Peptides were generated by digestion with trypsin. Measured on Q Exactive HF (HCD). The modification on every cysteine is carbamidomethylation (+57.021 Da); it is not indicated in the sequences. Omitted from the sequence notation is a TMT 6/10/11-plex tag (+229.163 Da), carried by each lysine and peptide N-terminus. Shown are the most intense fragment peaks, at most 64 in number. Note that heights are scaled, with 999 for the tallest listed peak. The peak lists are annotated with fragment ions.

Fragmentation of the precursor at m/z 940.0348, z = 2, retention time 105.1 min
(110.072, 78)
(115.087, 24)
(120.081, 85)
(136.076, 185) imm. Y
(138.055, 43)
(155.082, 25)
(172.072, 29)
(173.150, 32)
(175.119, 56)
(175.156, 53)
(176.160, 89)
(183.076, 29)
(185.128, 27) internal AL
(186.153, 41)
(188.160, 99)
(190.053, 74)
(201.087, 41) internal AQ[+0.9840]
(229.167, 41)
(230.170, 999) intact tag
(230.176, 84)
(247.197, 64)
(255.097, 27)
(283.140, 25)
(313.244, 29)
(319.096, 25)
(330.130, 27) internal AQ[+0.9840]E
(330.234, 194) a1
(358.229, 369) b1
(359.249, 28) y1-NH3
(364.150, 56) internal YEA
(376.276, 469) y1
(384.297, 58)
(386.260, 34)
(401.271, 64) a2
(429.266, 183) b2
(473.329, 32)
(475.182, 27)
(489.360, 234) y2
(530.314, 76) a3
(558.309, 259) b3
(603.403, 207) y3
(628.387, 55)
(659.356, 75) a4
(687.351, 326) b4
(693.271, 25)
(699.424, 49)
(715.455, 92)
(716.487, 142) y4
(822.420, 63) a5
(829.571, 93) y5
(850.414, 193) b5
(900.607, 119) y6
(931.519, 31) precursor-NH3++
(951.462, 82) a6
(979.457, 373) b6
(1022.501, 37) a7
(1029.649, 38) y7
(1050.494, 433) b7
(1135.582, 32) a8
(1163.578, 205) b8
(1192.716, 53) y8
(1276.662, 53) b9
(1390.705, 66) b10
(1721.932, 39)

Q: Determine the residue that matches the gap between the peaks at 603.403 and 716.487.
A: The spacing of 113.084 matches leucine or isoleucine (L/I), whose residue mass is 113.084.

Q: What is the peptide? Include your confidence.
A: QAQ[+0.9840]EYEALLNIK (secure)

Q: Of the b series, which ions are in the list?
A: b1, b2, b3, b4, b5, b6, b7, b8, b9 and b10.

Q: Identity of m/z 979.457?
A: At m/z 979.457 the ion is b6, which denotes the first 6 residues (QAQEYE), charge 1+.

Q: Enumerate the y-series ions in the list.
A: y1, y2, y3, y4, y5, y6, y7 and y8.

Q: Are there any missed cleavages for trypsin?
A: Count: 0.